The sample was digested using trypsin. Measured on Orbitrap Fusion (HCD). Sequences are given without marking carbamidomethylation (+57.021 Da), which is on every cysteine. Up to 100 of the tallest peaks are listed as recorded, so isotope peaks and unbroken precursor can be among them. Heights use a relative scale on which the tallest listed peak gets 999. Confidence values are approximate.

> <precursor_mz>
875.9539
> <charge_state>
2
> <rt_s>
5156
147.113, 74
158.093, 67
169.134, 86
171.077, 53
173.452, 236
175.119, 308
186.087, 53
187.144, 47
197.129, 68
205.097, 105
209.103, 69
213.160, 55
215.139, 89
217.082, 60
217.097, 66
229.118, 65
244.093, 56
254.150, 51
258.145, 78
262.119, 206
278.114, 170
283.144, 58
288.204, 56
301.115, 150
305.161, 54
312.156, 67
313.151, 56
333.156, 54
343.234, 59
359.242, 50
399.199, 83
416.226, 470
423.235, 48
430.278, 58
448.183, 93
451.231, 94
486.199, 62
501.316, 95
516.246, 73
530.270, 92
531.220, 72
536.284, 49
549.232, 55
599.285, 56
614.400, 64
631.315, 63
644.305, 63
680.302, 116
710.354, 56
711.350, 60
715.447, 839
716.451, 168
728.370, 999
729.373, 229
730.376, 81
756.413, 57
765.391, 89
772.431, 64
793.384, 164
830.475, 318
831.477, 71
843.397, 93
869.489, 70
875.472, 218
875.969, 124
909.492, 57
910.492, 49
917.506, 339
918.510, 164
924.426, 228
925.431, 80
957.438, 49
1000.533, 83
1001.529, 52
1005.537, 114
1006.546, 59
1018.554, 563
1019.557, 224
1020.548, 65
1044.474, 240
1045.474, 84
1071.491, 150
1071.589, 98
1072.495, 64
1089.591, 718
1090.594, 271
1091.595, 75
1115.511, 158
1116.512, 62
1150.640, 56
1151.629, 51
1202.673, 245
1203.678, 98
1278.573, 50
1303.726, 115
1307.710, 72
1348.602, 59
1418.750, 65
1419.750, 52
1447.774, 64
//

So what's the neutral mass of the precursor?
Mass (neutral) 1749.893 Da, computed as (m/z − 1.00728) × 2.

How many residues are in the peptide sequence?
The peptide is 18 residues long.

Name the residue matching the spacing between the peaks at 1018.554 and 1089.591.
The step is 71.037; alanine (A) has residue mass 71.037 and matches it.

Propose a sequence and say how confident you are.
FGGADTLATSN(+0.98)TIAAAIR (firm)

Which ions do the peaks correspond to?
y1-NH3 158.093
y1 175.119
int. GGA 186.087
int. TL-CO 187.144
int. TL-H2O 197.129
b2 205.097
int. TL 215.139
int. DT 217.082
int. GAD 244.093
b3 262.119
y2 288.204
int. GGAD 301.115
a4 305.161
b4 333.156
y3 359.242
y4 430.278
b5 448.183
y5 501.316
b6-H2O 531.220
b6 549.232
y6 614.400
b7-H2O 644.305
y7 715.447
y7 13C 716.451
y16-NH3 2+ 765.391
y8 830.475
y8 13C 831.477
y9 917.506
y9 13C 918.510
y10 1018.554
y10 13C 1019.557
y11-H2O 1071.589
y11 1089.591
y11 13C 1090.594
y11 13C2 1091.595
y12 1202.673
y12 13C 1203.678
y13 1303.726
y14 1418.750
y14 13C 1419.750

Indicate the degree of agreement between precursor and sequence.
Calculation gives m/z 875.9521, hence an error of +2.0 ppm.

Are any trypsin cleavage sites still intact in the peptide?
None.

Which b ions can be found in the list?
b2, b3, b4, b5 and b6.